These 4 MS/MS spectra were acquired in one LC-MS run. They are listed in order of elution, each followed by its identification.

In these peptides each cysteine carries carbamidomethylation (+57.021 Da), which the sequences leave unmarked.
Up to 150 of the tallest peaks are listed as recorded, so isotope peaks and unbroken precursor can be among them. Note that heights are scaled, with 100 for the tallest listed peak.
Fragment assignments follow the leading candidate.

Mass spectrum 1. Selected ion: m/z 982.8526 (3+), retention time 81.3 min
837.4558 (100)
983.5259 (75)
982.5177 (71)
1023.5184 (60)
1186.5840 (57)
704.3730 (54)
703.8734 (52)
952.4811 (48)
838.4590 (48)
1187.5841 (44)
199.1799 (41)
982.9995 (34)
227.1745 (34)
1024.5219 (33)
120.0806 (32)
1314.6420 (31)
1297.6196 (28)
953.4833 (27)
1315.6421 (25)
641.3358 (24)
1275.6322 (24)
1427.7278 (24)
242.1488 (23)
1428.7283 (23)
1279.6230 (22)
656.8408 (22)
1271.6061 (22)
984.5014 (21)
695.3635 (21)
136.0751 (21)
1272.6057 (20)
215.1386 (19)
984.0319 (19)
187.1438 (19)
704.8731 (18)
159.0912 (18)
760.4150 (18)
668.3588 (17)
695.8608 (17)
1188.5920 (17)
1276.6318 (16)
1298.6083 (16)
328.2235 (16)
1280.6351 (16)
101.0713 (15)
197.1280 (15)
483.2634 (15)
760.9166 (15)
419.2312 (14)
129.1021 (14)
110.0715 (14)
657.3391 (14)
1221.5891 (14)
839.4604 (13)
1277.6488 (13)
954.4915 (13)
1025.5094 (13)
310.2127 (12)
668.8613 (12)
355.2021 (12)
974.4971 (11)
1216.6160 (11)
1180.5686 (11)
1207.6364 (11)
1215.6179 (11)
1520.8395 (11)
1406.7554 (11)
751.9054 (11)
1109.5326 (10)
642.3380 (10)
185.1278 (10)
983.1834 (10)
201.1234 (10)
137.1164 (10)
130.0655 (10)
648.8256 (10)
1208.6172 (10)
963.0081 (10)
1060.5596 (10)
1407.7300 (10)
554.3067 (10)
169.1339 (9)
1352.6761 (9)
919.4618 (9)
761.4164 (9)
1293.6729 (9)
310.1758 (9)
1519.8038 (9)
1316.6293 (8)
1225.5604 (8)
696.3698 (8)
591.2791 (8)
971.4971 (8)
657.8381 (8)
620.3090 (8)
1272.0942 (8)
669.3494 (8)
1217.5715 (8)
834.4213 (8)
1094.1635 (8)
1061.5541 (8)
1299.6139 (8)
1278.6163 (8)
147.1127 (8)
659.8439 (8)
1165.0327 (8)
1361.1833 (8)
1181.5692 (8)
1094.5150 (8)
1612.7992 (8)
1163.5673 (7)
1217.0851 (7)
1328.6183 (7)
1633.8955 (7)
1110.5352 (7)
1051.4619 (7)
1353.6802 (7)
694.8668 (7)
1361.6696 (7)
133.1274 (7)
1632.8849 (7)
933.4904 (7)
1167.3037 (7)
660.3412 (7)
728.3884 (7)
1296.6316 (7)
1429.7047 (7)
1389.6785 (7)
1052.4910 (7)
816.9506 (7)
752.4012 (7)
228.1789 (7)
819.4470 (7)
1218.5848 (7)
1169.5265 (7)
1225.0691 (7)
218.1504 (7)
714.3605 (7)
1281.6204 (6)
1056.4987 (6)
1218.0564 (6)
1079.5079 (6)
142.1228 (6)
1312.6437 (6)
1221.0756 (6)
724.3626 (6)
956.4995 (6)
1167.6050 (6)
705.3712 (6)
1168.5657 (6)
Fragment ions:
y1 147.1127
y2 218.1504
y3 355.2021
y4 483.2634
y5 554.3067
y6 641.3358
y8 837.4558
y8^2+ 419.2312
y9 952.4811
y10 1023.5184
y11 1186.5840
y12 1314.6420
y13 1427.7278
y13^2+ 714.3605
b2 227.1745
b3 328.2235
b9 1060.5596
b10 1207.6364
b11^2+ 668.3588
b12 1406.7554
b12^2+ 703.8734
b13 1519.8038
b13^2+ 760.4150
b14 1632.8849
b14^2+ 816.9506
y1-18 129.1021
y2-17 201.1234
y8-18 819.4470
y11-18 1168.5657
y12-18 1296.6316
y12-17 1297.6196
y12-18^2+ 648.8256
b3-18 310.2127
b11-17^2+ 659.8439
b12-18^2+ 694.8668
b12-17^2+ 695.3635
b13-17^2+ 751.9054
a2 199.1799
int(PV-28) 169.1339
int(AL) 185.1278
int(IT-28) 187.1438
int(PV) 197.1280
int(IT) 215.1386
int(LQ) 242.1488
int(PVSAQH) 620.3090
imm(Q) 101.0713
imm(H) 110.0715
imm(F) 120.0806
imm(Y) 136.0751
b2 13C 228.1789
y6 13C 642.3380
b11-17^2+ 13C 660.3412
b11^2+ 13C 668.8613
b12-17^2+ 13C 695.8608
b12^2+ 13C 704.3730
b12^2+ 13C2 704.8731
b12^2+ 13C3 705.3712
b13-17^2+ 13C 752.4012
b13^2+ 13C 760.9166
b13^2+ 13C2 761.4164
y8 13C 838.4590
y8 13C2 839.4604
y9 13C 953.4833
y9 13C2 954.4915
y10 13C 1024.5219
b9 13C 1061.5541
y11 13C 1187.5841
y11 13C2 1188.5920
y12 13C 1315.6421
y13 13C 1428.7283
b14 13C 1633.8955
Candidate: IITFTKNNQFQALLQYADPVSAQHAK
Conf.: 99%
Error: -1.3 ppm
Protein match: Polypyrimidine tract-binding protein 1 (PTBP1, P26599)
Measured neutral mass: 2945.536 Da

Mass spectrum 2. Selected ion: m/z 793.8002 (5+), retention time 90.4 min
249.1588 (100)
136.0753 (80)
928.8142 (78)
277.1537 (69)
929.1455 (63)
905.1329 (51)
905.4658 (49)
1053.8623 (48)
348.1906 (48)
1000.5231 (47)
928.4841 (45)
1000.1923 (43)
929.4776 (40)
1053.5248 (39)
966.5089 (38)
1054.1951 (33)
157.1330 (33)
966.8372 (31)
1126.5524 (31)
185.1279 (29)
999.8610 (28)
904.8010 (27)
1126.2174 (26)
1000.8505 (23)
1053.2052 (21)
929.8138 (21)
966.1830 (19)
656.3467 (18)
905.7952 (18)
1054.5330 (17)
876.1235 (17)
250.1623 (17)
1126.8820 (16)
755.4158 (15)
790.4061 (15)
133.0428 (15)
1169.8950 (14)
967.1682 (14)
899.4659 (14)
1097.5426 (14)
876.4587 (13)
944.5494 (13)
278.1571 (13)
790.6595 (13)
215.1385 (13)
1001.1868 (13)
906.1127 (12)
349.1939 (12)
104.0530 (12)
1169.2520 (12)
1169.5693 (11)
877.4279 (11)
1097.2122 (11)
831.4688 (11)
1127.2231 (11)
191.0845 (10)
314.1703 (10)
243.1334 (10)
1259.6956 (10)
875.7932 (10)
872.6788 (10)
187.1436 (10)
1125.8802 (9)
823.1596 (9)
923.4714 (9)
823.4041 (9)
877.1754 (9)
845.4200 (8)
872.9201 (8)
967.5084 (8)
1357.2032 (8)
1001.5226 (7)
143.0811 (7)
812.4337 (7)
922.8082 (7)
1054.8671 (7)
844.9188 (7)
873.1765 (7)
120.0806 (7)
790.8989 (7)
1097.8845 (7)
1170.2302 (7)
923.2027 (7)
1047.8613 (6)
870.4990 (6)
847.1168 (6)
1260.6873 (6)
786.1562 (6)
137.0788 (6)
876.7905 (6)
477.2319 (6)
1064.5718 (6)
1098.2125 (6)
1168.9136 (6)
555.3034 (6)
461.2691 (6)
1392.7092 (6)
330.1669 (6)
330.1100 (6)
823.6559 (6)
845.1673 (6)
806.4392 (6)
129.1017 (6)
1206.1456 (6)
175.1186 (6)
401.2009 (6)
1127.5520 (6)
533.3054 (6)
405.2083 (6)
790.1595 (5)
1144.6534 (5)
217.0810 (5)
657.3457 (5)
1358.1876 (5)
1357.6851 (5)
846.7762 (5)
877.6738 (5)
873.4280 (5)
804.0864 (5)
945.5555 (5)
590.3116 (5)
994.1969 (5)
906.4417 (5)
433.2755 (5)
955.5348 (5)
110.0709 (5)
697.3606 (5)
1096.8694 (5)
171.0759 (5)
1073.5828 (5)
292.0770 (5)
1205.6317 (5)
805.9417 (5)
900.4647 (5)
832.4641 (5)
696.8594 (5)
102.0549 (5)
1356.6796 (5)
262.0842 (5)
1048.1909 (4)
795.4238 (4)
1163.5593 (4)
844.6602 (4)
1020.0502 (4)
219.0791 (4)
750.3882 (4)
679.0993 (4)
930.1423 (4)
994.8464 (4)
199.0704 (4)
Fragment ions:
y1 175.1186
y3 405.2083
y4 533.3054
y7 831.4688
y8 944.5494
y10 1144.6534
y11 1259.6956
y13^2+ 755.4158
y14^2+ 805.9417
y22^3+ 846.7762
y23^3+ 875.7932
y24^2+ 1356.6796
y24^3+ 904.8010
y25^3+ 928.4841
y26^3+ 966.1830
y27^3+ 999.8610
y28^3+ 1053.2052
y29^3+ 1096.8694
y30^3+ 1125.8802
y31^3+ 1168.9136
b2 277.1537
b3 348.1906
b4 461.2691
b5 590.3116
a2 249.1588
prec-17^5+ 790.4061
int(LA-28) 157.1330
int(LA) 185.1279
int(TL-28) 187.1436
int(SM-28) 191.0845
int(ES-18) 199.0704
int(TL) 215.1385
int(ES) 217.0810
int(SM) 219.0791
int(LE) 243.1334
int(CT) 262.0842
int(MC) 292.0770
int(ALE) 314.1703
int(LES) 330.1669
int(ALES) 401.2009
imm(E) 102.0549
imm(M) 104.0530
imm(H) 110.0709
imm(F) 120.0806
imm(C(cam)) 133.0428
imm(Y) 136.0753
imm(Y) 13C 137.0788
a2 13C 250.1623
b2 13C 278.1571
b3 13C 349.1939
y14^2+ 13C 806.4392
y22^3+ 13C 847.1168
y23^3+ 13C 876.1235
y23^3+ 13C2 876.4587
y23^3+ 13C3 876.7905
y24^3+ 13C 905.1329
y24^3+ 13C2 905.4658
y24^3+ 13C3 905.7952
y25^3+ 13C 928.8142
y25^3+ 13C2 929.1455
y25^3+ 13C3 929.4776
y8 13C 945.5555
y26^3+ 13C 966.5089
y26^3+ 13C2 966.8372
y26^3+ 13C3 967.1682
y27^3+ 13C 1000.1923
y27^3+ 13C2 1000.5231
y27^3+ 13C3 1000.8505
y29^3+ 13C 1097.2122
y29^3+ 13C2 1097.5426
y29^3+ 13C3 1097.8845
y30^3+ 13C 1126.2174
y30^3+ 13C2 1126.5524
y30^3+ 13C3 1126.8820
y31^3+ 13C 1169.2520
Candidate: YLALESMCTLASSEFSHEAVKTHIDTVINALKTER
Conf.: 99%
Error: -1.6 ppm
Protein match: AP-2 complex subunit alpha-1 (AP2A1, O95782)
Measured neutral mass: 3963.965 Da

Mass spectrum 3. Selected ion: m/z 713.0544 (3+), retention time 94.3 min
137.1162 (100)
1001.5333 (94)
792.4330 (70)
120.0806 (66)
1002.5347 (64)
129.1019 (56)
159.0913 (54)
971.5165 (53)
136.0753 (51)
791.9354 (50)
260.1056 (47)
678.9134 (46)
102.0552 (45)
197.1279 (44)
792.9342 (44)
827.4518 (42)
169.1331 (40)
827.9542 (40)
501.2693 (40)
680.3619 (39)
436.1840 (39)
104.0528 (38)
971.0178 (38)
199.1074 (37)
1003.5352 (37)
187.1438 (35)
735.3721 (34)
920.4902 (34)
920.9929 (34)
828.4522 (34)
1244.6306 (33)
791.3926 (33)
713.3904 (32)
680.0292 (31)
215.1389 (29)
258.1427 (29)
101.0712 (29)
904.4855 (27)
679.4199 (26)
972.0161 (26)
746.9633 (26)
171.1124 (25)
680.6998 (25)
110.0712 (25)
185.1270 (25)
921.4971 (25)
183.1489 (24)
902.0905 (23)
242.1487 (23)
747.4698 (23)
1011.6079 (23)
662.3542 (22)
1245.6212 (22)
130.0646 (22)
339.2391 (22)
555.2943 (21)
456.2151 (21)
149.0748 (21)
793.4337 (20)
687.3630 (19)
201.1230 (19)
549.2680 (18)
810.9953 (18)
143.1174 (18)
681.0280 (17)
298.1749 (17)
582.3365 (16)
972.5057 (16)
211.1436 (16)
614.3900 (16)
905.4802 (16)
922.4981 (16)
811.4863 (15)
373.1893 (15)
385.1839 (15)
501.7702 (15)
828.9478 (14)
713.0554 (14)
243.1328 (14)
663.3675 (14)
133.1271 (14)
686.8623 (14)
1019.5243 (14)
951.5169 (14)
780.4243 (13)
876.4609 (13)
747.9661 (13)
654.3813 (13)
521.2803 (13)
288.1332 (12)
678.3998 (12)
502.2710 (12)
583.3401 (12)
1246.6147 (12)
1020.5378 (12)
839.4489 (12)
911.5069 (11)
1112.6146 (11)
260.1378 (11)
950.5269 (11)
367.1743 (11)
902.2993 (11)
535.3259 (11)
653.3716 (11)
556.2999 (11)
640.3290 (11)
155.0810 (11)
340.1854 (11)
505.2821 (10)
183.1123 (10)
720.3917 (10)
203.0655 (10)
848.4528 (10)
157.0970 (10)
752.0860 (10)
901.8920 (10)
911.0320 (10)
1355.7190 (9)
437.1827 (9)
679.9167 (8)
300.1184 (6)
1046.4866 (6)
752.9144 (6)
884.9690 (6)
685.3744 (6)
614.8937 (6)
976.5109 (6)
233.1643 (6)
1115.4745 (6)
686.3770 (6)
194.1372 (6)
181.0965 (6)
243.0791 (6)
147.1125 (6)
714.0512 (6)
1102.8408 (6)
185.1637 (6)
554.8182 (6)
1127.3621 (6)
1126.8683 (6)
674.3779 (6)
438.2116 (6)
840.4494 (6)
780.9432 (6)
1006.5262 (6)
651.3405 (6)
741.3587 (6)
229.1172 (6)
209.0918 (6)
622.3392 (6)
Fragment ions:
y1 147.1125
y3 436.1840
y4 549.2680
y5 662.3542
y6 791.3926
y7 904.4855
y8 1001.5333
y8^2+ 501.2693
y10 1244.6306
y11^2+ 686.8623
y13^2+ 791.9354
y14^2+ 827.4518
y15^2+ 920.4902
y16^2+ 971.0178
y17^3+ 680.0292
b2 197.1279
b3 298.1749
b5 555.2943
y1-18 129.1019
y2-18 258.1427
a2 169.1331
prec^3+ 713.0554
int(PLK) 339.2391
int(PLE) 340.1854
int(PTW-18) 367.1743
int(PTW) 385.1839
int(PLKGW) 582.3365
imm(E) 102.0552
imm(W) 159.0913
y8^2+ 13C 501.7702
y8^2+ 13C2 502.2710
b5 13C 556.2999
int(PLKGW) 13C 583.3401
y17^3+ 13C 680.3619
y17^3+ 13C2 680.6998
y17^3+ 13C3 681.0280
y11^2+ 13C 687.3630
prec^3+ 13C 713.3904
y13^2+ 13C 792.4330
y13^2+ 13C2 792.9342
y13^2+ 13C3 793.4337
y14^2+ 13C 827.9542
y14^2+ 13C2 828.4522
y14^2+ 13C3 828.9478
y15^2+ 13C 920.9929
y15^2+ 13C2 921.4971
y16^2+ 13C 971.5165
y16^2+ 13C2 972.0161
y8 13C 1002.5347
y8 13C2 1003.5352
Candidate: VPTWAPLKGWPLELICEK
Conf.: 99%
Error: -1.3 ppm
Protein match: Spermatid perinuclear RNA-binding protein (STRBP, Q96SI9)
Measured neutral mass: 2136.141 Da

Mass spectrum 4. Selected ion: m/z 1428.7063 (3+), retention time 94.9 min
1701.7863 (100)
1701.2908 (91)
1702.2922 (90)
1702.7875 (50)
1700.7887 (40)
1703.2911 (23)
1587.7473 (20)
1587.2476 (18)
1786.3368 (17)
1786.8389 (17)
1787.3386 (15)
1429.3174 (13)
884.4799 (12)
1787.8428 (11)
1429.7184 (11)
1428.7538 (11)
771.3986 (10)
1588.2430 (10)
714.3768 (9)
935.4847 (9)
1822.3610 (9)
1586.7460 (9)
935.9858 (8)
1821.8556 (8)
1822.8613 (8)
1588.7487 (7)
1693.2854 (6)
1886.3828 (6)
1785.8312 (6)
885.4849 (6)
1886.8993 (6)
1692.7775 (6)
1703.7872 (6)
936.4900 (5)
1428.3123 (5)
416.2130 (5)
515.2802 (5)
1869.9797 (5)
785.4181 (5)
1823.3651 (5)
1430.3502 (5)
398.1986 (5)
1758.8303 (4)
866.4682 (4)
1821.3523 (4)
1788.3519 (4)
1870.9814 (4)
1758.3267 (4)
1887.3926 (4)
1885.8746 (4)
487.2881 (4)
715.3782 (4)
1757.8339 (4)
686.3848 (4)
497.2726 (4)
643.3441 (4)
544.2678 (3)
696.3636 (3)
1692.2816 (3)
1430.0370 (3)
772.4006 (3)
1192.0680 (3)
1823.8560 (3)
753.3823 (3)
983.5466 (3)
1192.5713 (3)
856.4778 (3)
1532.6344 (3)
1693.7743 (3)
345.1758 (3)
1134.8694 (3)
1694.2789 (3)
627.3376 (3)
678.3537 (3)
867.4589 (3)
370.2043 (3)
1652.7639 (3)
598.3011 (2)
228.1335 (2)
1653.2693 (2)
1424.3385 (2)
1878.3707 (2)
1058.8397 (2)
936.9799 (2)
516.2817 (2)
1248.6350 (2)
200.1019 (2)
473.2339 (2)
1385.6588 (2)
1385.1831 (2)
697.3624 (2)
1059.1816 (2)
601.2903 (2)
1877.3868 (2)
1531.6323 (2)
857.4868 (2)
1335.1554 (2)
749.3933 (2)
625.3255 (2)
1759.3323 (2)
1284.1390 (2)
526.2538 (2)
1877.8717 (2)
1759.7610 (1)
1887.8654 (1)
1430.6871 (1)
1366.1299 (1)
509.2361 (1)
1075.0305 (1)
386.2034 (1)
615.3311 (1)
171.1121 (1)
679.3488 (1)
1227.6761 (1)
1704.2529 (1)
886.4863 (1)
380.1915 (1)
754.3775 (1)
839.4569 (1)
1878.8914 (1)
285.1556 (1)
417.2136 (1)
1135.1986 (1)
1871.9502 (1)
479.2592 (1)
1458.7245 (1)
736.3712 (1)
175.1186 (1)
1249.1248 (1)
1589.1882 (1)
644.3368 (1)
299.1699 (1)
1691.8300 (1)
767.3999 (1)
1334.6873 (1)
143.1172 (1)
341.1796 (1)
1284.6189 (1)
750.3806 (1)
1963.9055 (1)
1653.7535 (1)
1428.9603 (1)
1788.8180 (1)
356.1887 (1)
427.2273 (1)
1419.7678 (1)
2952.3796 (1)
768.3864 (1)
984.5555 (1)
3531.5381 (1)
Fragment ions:
y1 175.1186
y9 983.5466
y11 1227.6761
y16 1869.9797
y16^2+ 935.4847
y27^2+ 1586.7460
y29^2+ 1700.7887
b2 171.1121
b5 416.2130
b6 515.2802
b7 643.3441
b8 714.3768
b9 771.3986
b10 884.4799
y29-18^2+ 1691.8300
y29-17^2+ 1692.2816
b4-18 341.1796
b5-18 398.1986
b6-18 497.2726
b7-18 625.3255
b8-18 696.3636
b9-18 753.3823
b10-18 866.4682
b10-17 867.4589
a2 143.1172
a6 487.2881
a8 686.3848
int(GVQ) 285.1556
int(VQA) 299.1699
int(VSTG) 345.1758
int(GVQA) 356.1887
int(QAGI) 370.2043
int(TGVQ) 386.2034
b5 13C 417.2136
b6 13C 516.2817
b8-18 13C 697.3624
b8 13C 715.3782
b9 13C 772.4006
b10 13C 885.4849
b10 13C2 886.4863
y16^2+ 13C 935.9858
y16^2+ 13C2 936.4900
y9 13C 984.5555
y27^2+ 13C 1587.2476
y27^2+ 13C2 1587.7473
y27^2+ 13C3 1588.2430
y29-17^2+ 13C 1692.7775
y29-17^2+ 13C2 1693.2854
y29-17^2+ 13C3 1693.7743
y29^2+ 13C 1701.2908
y29^2+ 13C2 1701.7863
y29^2+ 13C3 1702.2922
y16 13C 1870.9814
Candidate: AVSTGVQAGIPMPCFTTALSFYDGYRHEMLPASLIQAQR
Conf.: 90%
Error: +0.1 ppm
Protein match: 6-phosphogluconate dehydrogenase, decarboxylating (PGD, P52209)
Measured neutral mass: 4283.097 Da

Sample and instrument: This one is from Homo sapiens. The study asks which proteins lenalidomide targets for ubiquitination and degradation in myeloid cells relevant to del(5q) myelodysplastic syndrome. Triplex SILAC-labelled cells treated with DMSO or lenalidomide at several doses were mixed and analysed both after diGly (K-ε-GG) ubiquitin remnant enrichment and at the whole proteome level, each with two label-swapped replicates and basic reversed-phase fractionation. Experimental condition: extract: whole proteome; method: triplex SILAC (light/medium/heavy), basic reversed-phase fractionation, Q Exactive; silac mix: light lenalidomide 1 uM, medium lenalidomide 10 uM, heavy DMSO; fraction: 10. Cleaved with trypsin. Spectra were acquired by HCD fragmentation.